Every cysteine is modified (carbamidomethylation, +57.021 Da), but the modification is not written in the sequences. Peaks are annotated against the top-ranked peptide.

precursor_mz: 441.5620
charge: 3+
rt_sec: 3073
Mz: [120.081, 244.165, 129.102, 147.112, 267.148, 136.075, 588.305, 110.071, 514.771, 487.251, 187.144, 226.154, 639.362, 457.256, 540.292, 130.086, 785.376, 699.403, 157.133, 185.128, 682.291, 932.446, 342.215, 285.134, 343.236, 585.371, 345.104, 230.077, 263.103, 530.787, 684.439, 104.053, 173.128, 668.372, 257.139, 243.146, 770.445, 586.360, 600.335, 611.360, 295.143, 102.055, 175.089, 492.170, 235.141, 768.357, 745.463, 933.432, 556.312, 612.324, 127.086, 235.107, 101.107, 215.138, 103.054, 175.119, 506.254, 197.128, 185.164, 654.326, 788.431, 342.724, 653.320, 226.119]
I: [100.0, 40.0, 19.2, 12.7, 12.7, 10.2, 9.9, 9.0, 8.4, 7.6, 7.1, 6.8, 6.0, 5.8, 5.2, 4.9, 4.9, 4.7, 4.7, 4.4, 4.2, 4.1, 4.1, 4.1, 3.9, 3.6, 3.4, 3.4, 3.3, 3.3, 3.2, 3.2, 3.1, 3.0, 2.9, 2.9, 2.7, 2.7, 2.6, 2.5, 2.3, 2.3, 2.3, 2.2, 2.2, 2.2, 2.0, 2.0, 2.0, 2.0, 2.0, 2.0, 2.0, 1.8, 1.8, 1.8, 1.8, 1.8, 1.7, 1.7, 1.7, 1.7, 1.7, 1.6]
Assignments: 147.112 = y1, 244.165 = y2, 343.236 = y3, 585.371 = y5, 684.439 = y6, 342.724 = y6++, 457.256 = y8++, 514.771 = y9++, 588.305 = y10++, 295.143 = b2, 129.102 = y1-H2O, 130.086 = y1-NH3, 226.154 = y2-H2O, 506.254 = y9-NH3++, 267.148 = a2, 197.128 = int. VP, 230.077 = int. DN, 235.107 = int. FD-CO, 243.146 = int. NK, 263.103 = int. FD, 342.215 = int. VNK, 345.104 = int. DND, 492.170 = int. FDND, 101.107 = Imm-K, 120.081 = Imm-F
Hits:
1. FFDNDVNKVPK | 99%
Mods: none; Monoisotopic mass: 1321.6667 Da; Intensity explained: 66%; Order not shown by the fragments: N4-D5, N7-K8

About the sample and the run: Peptides were generated by digestion with trypsin. The instrument was Orbitrap Exploris 480, and the fragmentation method was HCD.